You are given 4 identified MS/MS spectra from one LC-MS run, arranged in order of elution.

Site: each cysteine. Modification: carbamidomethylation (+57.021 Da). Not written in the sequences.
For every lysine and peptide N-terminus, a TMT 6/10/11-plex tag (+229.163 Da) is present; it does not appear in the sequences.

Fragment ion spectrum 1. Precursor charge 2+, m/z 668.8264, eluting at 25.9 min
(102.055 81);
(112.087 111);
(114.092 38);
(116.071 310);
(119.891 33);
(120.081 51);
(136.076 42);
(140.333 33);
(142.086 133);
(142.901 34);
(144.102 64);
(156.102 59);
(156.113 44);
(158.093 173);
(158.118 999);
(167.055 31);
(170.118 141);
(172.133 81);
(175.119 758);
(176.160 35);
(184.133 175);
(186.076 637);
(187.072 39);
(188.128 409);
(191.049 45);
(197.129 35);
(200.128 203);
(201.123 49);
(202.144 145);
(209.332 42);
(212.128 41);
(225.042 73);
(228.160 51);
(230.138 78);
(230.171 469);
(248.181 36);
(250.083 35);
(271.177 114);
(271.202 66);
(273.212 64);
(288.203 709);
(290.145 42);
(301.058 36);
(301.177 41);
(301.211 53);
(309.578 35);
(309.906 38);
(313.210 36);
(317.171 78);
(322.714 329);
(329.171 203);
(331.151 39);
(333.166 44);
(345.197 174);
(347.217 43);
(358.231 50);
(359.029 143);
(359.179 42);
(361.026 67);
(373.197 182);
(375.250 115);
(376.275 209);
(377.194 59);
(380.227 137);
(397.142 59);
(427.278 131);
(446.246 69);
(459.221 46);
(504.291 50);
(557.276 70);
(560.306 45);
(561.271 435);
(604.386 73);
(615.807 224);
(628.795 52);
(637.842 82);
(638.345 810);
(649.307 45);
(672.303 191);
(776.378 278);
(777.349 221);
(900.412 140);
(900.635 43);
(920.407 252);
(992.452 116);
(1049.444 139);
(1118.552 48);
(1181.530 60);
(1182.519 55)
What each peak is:
102.06 → Imm-E
112.09 → Imm-R-NH3
158.09 → y1-NH3+
175.12 → y1+
230.17 → whole tag
271.18 → y2-NH3+
288.20 → y2+
345.20 → b1+
446.25 → b2+
560.31 → y4+
561.27 → b3+
776.38 → y6+
777.35 → b5+
920.41 → b6+
992.45 → y8+
1049.44 → b7+
Best match: DTDSEE(me)EIR - 0.85
Theoretical neutral mass: 1335.6357 Da; Matched intensity: 33%; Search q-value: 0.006; Stretches of unproven order: S4-E5

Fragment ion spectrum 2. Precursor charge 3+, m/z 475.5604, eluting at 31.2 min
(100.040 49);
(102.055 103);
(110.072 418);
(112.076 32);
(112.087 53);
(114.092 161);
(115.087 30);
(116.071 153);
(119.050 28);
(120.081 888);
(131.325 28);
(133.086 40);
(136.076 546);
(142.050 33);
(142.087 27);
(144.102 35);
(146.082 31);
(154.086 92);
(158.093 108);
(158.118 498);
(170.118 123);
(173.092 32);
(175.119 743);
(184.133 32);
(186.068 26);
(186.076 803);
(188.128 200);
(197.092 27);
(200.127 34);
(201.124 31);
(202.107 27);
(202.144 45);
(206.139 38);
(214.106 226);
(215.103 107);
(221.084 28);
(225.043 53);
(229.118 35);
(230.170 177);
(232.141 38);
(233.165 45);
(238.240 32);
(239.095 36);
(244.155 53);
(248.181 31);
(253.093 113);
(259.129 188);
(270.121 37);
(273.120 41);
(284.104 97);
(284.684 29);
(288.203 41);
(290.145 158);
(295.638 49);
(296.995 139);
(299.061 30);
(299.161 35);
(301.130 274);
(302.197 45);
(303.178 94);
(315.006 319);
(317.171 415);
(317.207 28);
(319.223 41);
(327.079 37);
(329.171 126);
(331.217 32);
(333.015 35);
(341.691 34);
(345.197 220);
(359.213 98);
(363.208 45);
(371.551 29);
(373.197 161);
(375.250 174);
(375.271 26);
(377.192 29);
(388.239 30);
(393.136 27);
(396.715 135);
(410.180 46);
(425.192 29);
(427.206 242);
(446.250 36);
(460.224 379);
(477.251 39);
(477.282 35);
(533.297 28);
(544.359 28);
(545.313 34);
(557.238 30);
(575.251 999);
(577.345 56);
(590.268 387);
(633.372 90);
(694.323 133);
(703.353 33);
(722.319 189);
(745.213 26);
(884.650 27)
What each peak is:
110.07 → Imm-H
112.09 → Imm-R-NH3
120.08 → Imm-F
136.08 → Imm-Y
158.09 → y1-NH3+
175.12 → y1+
214.11 → y3++
230.17 → whole tag
253.09 → internal-HD
273.12 → y2-NH3+
290.15 → y2+
295.64 → y4++
301.13 → internal-YH
345.20 → b1+
410.18 → y3-NH3+
427.21 → y3+
460.22 → b2+
557.24 → b3-H2O+
575.25 → b3+
590.27 → y4+
694.32 → a4+
703.35 → y5+
722.32 → b4+
Best match: DN(deam)DFIYHDR - 0.99
Theoretical neutral mass: 1423.6571 Da; Matched intensity: 51%; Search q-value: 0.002; Stretches of unproven order: none

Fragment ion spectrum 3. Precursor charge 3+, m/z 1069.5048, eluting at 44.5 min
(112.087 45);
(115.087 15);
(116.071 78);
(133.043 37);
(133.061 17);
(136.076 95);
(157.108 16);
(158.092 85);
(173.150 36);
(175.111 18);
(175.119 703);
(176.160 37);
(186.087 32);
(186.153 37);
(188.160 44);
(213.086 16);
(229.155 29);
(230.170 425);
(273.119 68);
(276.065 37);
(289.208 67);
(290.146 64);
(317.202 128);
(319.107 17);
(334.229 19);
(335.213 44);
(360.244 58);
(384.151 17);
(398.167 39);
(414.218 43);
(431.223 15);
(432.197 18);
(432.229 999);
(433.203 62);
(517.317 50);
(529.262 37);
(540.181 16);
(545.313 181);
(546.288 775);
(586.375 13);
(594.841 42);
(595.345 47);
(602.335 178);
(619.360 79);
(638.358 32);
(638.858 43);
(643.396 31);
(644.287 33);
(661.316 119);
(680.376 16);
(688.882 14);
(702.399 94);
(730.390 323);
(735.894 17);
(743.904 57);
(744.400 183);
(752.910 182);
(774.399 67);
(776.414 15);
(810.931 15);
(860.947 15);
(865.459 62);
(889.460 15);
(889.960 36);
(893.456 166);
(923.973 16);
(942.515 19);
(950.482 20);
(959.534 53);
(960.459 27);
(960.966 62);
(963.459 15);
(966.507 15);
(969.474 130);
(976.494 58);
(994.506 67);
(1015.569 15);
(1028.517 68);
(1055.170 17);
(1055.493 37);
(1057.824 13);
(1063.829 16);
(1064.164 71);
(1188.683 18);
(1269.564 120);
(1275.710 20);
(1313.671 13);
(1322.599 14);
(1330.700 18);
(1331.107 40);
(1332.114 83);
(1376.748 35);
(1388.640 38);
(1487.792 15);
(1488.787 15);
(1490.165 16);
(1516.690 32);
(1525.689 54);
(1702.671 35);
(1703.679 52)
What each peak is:
112.09 → Imm-R-NH3
133.04 → Imm-C(cam)
136.08 → Imm-Y
157.11 → y1-H2O+
158.09 → y1-NH3+
175.12 → y1+
186.09 → internal-GQ
230.17 → whole tag
273.12 → y2-NH3+
276.07 → internal-CD
289.21 → a1+
290.15 → y2+
317.20 → b1+
319.11 → internal-CGT
414.22 → b2-H2O+
432.23 → b2+
433.20 → y3+
517.32 → a3+
529.26 → y4-NH3+
545.31 → b3+
546.29 → y4+
586.38 → internal-KLD
594.84 → y8++
595.35 → y8++ isotope
602.34 → b4+
638.36 → y9++
638.86 → y9++ isotope
643.40 → internal-GKLD
644.29 → y5-NH3+
661.32 → y5+
688.88 → y10++
702.40 → a5+
730.39 → b5+
743.90 → y11-H2O++
744.40 → y11-NH3++
752.91 → y11++
774.40 → y6+
860.95 → y13++
865.46 → a6+
889.46 → y14++
893.46 → b6+
960.97 → y15-NH3++
966.51 → a7+
969.47 → y15++
976.49 → b7-H2O+
994.51 → b7+
1063.83 → parent-NH3+++
1188.68 → y8+
1269.56 → b9+
1275.71 → y9+
1322.60 → b20-NH3++
1331.11 → b20++
1376.75 → y10+
1487.79 → y11-NH3+
1488.79 → y11-NH3+ isotope
1516.69 → b23++
Best match: SDIGQYTCDCGTDQTSGKLDIE(me)DR - 0.90
Theoretical neutral mass: 3205.4909 Da; Matched intensity: 82%; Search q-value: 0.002; Stretches of unproven order: C8-D9, T12-D13, G17-K18

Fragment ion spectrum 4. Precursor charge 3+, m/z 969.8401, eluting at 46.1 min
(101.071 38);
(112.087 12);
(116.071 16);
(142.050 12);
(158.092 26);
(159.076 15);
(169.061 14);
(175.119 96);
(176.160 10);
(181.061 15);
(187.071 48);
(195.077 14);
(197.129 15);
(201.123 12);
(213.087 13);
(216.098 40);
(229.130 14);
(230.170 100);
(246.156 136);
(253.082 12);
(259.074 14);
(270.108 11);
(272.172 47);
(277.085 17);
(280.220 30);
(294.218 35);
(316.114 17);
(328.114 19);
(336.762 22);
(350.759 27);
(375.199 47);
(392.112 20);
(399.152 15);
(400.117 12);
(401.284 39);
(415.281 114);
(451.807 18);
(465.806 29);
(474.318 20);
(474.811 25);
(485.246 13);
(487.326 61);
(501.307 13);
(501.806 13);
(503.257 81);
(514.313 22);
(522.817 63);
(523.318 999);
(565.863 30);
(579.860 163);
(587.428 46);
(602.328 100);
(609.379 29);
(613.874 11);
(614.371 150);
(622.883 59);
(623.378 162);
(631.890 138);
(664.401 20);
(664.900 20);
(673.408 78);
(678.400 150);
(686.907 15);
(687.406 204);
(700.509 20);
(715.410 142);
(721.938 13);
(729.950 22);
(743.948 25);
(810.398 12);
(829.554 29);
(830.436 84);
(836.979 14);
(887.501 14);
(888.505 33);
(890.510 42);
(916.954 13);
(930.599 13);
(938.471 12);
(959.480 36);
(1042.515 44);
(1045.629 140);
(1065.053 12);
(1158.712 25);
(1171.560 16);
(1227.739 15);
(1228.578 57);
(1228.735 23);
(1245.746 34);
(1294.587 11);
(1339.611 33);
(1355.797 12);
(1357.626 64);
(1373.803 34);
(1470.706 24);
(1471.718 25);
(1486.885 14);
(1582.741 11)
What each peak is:
101.07 → Imm-Q
112.09 → Imm-R-NH3
158.09 → y1-NH3+
159.08 → internal-Q(deam)G-CO
175.12 → y1+
187.07 → internal-Q(deam)G
201.12 → internal-IS
216.10 → internal-SQ
229.13 → y2-NH3+
230.17 → whole tag
246.16 → y2+
259.07 → internal-EM(ox)-H2O
277.09 → internal-EM(ox)
294.22 → b1++
316.11 → internal-Q(deam)GE
350.76 → b2++
375.20 → y3+
392.11 → internal-M(ox)ED
415.28 → b3++
465.81 → b4++
485.25 → y4-H2O+
503.26 → y4+
514.31 → b5-H2O++
523.32 → b5++
579.86 → b6++
587.43 → b1+
602.33 → y5+
614.37 → b7-H2O++
623.38 → b7++
678.40 → b8-H2O++
687.41 → b8++
700.51 → b2+
715.41 → y6+
743.95 → b9++
829.55 → b3+
830.44 → y7+
836.98 → b11++
930.60 → b4+
959.48 → y8+
1042.52 → y9-CH4SO+
1045.63 → b5+
1158.71 → b6+
1171.56 → y10-CH4SO+
1227.74 → b7-H2O+
1228.58 → y11-CH4SO+
1245.75 → b7+
1355.80 → b8-H2O+
1357.63 → y12-CH4SO+
1373.80 → b8+
1470.71 → y13-CH4SO+
1471.72 → y13-CH4SO+ isotope
1486.89 → b9+
Best match: KLETDISQIQ(deam)GEM(ox)EDIVQEAR - 0.90
Theoretical neutral mass: 2906.4949 Da; Matched intensity: 76%; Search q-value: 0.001; Stretches of unproven order: Q10-G11, E12-M13

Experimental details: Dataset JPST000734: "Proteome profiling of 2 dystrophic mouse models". The biological material was derived from Mus musculus. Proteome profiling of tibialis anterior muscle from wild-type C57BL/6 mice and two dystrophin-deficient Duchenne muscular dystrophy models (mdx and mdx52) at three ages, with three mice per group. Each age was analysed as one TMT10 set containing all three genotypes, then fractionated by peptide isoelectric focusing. Recorded for this sample: strain: C57BL/6 background; material: tibialis anterior muscle; health: mixed: healthy and Duchenne muscular dystrophy models; multiplexed genotypes: wild type, mdx, mdx52 (3 mice each); fraction: IEF fraction 08. The sample was digested using trypsin. Mass spectrometer: Q Exactive. Fragmentation method: HCD.